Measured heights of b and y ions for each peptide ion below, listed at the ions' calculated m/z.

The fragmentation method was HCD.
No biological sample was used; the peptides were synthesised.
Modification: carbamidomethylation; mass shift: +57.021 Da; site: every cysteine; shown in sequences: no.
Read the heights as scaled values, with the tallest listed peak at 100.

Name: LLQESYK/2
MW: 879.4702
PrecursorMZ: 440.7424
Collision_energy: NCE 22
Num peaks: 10
147.113 2 y1
227.175 29 b2
310.176 1 y2
327.658 4 y5^2
355.234 3 b3
384.200 6 y6^2
397.208 4 y3
526.251 11 y4
654.309 100 y5
767.393 29 y6

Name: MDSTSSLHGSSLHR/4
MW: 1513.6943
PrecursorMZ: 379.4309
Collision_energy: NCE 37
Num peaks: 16
156.593 3 y2^2
175.119 49 y1
247.075 5 b2
312.178 20 y2
397.207 55 y7^2
425.262 5 y3
453.749 3 y8^2
497.265 3 y9^2
512.294 10 y4
540.781 4 y10^2
591.305 4 y11^2
599.326 16 y5
656.347 100 y6
793.406 33 y7
906.490 5 y8
993.522 1 y9

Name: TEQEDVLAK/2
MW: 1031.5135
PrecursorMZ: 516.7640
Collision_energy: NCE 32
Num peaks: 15
147.113 27 y1
218.150 54 y2
231.098 84 b2
331.234 44 y3
359.156 8 b3
401.719 7 y7^2
430.302 20 y4
466.240 2 y8^2
488.199 2 b4
545.329 29 y5
603.226 3 b5
674.372 50 y6
702.294 2 b6
802.430 100 y7
931.473 11 y8

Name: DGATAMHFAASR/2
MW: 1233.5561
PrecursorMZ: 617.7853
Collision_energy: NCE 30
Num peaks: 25
173.056 27 b2
175.119 10 y1
244.093 28 b3
262.151 8 y2
333.188 12 y3
344.680 31 y6^2
345.140 15 b4
404.225 30 y4
410.200 14 y7^2
416.178 20 b5
445.719 23 y8^2
496.243 45 y9^2
531.761 15 y10^2
547.218 5 b6
551.294 69 y5
560.272 46 y11^2
684.277 16 b7
688.353 100 y6
819.393 70 y7
831.345 10 b8
890.430 58 y8
902.383 7 b9
973.420 6 b10
991.478 28 y9
1062.515 3 y10